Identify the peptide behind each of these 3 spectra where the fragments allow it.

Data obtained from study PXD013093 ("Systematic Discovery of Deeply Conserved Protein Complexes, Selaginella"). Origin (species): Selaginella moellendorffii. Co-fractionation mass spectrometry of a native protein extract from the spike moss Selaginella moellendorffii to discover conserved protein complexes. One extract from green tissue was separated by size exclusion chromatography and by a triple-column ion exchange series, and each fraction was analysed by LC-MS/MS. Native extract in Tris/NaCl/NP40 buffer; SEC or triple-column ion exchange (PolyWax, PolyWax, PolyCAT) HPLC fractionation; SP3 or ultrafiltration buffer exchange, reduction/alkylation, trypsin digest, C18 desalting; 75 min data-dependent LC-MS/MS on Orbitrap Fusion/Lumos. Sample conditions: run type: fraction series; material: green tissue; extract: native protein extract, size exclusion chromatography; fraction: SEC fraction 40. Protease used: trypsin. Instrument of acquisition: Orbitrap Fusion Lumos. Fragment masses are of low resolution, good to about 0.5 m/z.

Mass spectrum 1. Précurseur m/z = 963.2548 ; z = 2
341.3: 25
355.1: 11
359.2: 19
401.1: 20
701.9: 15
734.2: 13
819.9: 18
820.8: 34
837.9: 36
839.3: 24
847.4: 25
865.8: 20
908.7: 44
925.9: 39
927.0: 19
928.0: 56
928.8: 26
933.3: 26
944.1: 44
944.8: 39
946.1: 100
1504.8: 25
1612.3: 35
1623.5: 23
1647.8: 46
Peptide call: no reliable match

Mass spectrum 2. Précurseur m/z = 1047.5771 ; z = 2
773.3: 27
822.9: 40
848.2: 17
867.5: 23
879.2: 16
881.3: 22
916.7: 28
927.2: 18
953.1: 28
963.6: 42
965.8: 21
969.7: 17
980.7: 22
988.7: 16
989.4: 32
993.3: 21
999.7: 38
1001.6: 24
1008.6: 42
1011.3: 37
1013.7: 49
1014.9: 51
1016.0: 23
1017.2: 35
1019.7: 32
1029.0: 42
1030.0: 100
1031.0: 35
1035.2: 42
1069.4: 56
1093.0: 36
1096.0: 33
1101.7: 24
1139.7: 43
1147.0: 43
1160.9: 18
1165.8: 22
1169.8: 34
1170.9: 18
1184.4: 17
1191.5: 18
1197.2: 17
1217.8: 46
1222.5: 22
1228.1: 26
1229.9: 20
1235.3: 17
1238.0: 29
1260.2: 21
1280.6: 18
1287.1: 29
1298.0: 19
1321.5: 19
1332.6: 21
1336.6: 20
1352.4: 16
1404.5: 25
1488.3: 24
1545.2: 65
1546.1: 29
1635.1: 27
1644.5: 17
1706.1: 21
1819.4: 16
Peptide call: no reliable match

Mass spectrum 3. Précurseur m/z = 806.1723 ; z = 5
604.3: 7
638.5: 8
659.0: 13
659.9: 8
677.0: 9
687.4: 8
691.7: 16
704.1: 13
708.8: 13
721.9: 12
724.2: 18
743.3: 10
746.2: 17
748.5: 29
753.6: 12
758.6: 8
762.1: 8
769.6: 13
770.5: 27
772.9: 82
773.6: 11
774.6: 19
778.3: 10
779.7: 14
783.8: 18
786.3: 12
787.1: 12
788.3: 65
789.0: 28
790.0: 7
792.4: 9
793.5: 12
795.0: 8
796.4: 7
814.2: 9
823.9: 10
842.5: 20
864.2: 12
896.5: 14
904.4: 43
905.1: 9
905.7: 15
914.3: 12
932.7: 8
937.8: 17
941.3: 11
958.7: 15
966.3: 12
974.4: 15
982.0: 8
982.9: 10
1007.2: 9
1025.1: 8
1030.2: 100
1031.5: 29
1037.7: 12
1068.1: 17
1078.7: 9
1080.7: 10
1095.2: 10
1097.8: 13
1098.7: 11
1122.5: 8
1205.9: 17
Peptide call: none found